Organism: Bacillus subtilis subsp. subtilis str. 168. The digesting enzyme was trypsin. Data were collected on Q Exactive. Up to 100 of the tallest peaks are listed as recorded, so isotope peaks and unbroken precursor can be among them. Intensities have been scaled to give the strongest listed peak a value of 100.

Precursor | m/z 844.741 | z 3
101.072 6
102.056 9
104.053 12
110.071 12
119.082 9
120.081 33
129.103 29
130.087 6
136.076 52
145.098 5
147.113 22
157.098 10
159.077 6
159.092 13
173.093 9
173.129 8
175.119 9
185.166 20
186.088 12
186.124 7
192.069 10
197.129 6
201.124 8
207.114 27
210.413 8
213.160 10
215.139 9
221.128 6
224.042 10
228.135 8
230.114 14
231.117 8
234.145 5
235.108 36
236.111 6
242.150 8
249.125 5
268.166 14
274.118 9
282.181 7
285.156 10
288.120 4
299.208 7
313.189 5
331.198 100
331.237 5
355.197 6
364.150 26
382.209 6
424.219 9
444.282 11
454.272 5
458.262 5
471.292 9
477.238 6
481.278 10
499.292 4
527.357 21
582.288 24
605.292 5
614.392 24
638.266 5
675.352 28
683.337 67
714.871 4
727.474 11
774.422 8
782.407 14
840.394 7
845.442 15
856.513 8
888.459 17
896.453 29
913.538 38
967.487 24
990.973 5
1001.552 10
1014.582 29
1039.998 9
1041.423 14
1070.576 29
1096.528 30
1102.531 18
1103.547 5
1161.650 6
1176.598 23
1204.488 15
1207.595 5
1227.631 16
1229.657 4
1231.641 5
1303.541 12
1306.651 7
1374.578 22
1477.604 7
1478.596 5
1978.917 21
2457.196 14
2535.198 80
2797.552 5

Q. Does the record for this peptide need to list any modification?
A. Negative.

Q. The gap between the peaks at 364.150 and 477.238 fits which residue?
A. The difference is 113.088, which corresponds to leucine or isoleucine (L/I), residue mass 113.084.

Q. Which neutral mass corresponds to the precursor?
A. 2531.201 Da, calculated as (m/z − 1.00728) × 3.

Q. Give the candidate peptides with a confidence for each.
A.
- YAELQGWKTEVMEANVTGTGGYK: 98%

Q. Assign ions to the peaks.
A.
- y1, 147.113
- y4, 424.219
- y6, 582.288
- y7, 683.337
- y8, 782.407
- y9, 896.453
- y10, 967.487
- y11, 1096.528
- b2, 235.108
- b3, 364.150
- b4, 477.238
- b5, 605.292
- y1-H2O, 129.103
- y1-NH3, 130.087
- a2, 207.114
- internal ANV, 285.156
- internal KTEV, 458.262
- Imm-Q, 101.072
- Imm-E, 102.056
- Imm-M, 104.053
- Imm-Y, 136.076
- Imm-W, 159.092
- b2 iso1, 236.111

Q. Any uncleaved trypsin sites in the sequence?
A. 1, namely after K8.

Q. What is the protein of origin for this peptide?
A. Peptide chain release factor 1 (prfA, P45872), residues 137 to 159.

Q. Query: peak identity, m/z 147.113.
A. Peak at m/z 147.113, assigned y1: the last residue (K), charge 1+.

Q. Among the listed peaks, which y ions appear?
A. y1, y4, y6, y7, y8, y9, y10 and y11.